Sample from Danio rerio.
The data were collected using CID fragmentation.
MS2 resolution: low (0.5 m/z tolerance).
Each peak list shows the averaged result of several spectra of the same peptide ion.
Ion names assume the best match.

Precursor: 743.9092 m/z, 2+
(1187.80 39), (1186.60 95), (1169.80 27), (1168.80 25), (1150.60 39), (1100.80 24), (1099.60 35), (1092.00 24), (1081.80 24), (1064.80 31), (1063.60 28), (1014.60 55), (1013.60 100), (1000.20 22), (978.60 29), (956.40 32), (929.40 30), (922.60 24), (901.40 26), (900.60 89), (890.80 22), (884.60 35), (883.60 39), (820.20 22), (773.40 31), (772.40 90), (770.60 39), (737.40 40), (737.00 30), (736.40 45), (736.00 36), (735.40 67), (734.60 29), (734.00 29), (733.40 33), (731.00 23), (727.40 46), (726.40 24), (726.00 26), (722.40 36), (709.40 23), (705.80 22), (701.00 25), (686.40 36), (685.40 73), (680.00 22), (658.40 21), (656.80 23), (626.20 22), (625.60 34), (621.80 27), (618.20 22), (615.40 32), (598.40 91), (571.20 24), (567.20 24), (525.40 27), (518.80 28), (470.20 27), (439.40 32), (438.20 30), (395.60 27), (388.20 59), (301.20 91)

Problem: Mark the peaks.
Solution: y3+ (301.20); y4+ (388.20); y6+ (598.40); y7+ (685.40); y7+ isotope (686.40); y8+ (772.40); y8+ isotope (773.40); y9+ (900.60); y9+ isotope (901.40); y10+ (1013.60); y10+ isotope (1014.60); b11+ (1099.60); b12+ (1186.60)

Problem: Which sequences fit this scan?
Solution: {"ISSSVIQSSPLSPGK": "99%"}

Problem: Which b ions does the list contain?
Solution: b11 and b12.

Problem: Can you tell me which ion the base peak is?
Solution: The annotation at m/z 1013.60 is y10+, which stands for the last 10 residues (IQSSPLSPGK), charge 1+.

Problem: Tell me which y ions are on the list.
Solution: y3, y4, y6, y7, y8, y9 and y10.